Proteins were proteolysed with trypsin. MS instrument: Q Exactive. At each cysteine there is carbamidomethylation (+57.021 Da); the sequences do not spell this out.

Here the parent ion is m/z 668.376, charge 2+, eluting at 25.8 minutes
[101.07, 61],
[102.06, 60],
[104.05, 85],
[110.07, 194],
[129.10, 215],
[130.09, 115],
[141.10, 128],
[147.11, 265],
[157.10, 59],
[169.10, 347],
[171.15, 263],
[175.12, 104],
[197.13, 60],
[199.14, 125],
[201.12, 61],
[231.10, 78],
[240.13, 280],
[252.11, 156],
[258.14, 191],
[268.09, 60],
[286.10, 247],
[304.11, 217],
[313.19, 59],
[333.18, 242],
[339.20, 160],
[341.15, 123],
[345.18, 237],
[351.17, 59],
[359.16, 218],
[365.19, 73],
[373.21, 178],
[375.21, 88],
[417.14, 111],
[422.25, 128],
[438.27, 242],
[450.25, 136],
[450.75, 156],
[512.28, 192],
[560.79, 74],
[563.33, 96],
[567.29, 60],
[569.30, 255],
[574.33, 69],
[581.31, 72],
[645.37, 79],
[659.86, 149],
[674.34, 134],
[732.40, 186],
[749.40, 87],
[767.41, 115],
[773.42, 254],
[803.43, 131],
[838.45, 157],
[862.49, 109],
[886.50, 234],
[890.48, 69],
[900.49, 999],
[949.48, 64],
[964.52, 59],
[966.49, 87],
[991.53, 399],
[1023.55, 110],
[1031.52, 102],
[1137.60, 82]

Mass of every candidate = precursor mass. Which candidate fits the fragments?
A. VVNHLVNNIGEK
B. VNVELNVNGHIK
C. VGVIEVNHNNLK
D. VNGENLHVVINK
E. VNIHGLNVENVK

Option A.

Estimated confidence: very strong
Annotation: 102.06: Imm-E, 110.07: Imm-H, 129.10: y1-H2O, 130.09: y1-NH3, 147.11: y1, 171.15: a2, 199.14: b2, 258.14: y2-H2O, 313.19: b3, 333.18: y3, 365.19: internal NHL, 422.25: a4, 450.25: b4, 512.28: y9^2+, 560.79: y10-NH3^2+, 563.33: b5, 569.30: y10^2+, 645.37: b6-NH3, 659.86: precursor-NH3^2+, 674.34: y6, 773.42: y7, 862.49: a8, 886.50: y8, 890.48: b8, 1023.55: y9, 1137.60: y10